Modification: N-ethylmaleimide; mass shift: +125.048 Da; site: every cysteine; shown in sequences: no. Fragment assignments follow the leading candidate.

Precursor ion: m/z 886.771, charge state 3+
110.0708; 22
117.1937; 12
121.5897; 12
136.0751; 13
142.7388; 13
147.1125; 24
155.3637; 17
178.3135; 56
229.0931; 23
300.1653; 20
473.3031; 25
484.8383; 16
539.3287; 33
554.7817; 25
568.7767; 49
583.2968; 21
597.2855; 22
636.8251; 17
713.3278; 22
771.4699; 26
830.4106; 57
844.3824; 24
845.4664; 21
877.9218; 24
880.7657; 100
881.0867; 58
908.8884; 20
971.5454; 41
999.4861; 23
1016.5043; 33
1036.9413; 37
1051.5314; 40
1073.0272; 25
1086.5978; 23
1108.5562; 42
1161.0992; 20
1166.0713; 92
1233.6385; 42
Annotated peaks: 110.0708 (Imm-H); 147.1125 (y1); 229.0931 (b3); 473.3031 (y4); 568.7767 (b11 2+); 597.2855 (b12 2+); 713.3278 (b14 2+); 771.4699 (y7); 830.4106 (y15 2+); 844.3824 (b16 2+); 880.7657 (prec-H2O 3+); 881.0867 (prec-NH3 3+); 908.8884 (b17 2+); 971.5454 (y9); 999.4861 (b10); 1016.5043 (y18 2+); 1036.9413 (b20 2+); 1073.0272 (y19 2+); 1086.5978 (y10); 1108.5562 (y20 2+); 1166.0713 (y21 2+); 1233.6385 (y11)
Ranking:
1. GGNVDALTRN[Deamidated]HGMTFDEAANILNVK [98%]
Theoretical neutral mass: 2657.2868 Da
Share of listed intensity explained: 70%
Bonds covered: 16 of 24
Order not fixed by the main ion series: G1-N3, T8-N10, M13-T14, A19-N20, L22-V24

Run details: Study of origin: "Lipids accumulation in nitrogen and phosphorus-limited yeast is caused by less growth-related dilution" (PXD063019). The study covers Yarrowia lipolytica and Rhodotorula toruloides. Experimental condition: strain: IFO0880; material: cells; method: label-free data-dependent acquisition, Orbitrap Fusion Lumos. The sample was digested using trypsin. Fragmentation type: HCD.